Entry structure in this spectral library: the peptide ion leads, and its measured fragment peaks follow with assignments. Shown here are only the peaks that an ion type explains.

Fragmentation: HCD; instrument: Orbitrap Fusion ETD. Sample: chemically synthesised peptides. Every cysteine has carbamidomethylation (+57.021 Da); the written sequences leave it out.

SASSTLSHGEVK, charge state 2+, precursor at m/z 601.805
  522.7709,100 "y10²⁺"
  159.0765,78 "b2"
  656.3365,68 "y6"
  592.8002,65 "p-H2O²⁺"
  1044.5392,63 "y10"
  131.0817,56 "a2"
  769.4208,51 "y7"
  129.1027,46 "y1-H2O"
  870.4708,46 "y8"
  147.1130,45 "y1"
  246.1811,40 "y2"
  479.2568,29 "y9²⁺"
  558.2909,24 "y11²⁺"
  569.3076,23 "y5"
  246.1085,23 "b3"
  432.2455,21 "y4"
  1056.5015,21 "b11"
  110.0710,18 "immonium H"
  228.0981,17 "b3-H2O"
  315.1303,16 "b4-H2O"
  102.0545,15 "immonium E"
  513.7646,15 "y10-H2O²⁺"
  130.0862,14 "y1-NH3"
  416.1777,7 "b5-H2O"
  753.3549,7 "b8-H2O"
Match probability: 99%

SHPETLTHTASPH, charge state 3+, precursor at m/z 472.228
  225.0983,100 "b2"
  595.7936,54 "y11²⁺"
  110.0714,41 "immonium H"
  156.0767,23 "y1"
  253.1295,23 "y2"
  586.7889,21 "y11-H2O²⁺"
  197.1034,19 "a2"
  227.1026,18 "int PE"
  512.2468,13 "y5"
  649.3067,12 "y6"
  328.1511,12 "int PET"
  199.1081,11 "int PE-CO"
  750.3550,10 "y7"
  235.1196,10 "y2-H2O"
  964.4896,9 "y9"
  207.0877,8 "b2-H2O"
  340.1609,7 "y3"
  411.1979,7 "y4"
  482.7447,6 "y9²⁺"
  679.3372,6 "int PETLTH"
  572.7761,5 "b11-H2O²⁺"
Match probability: 99%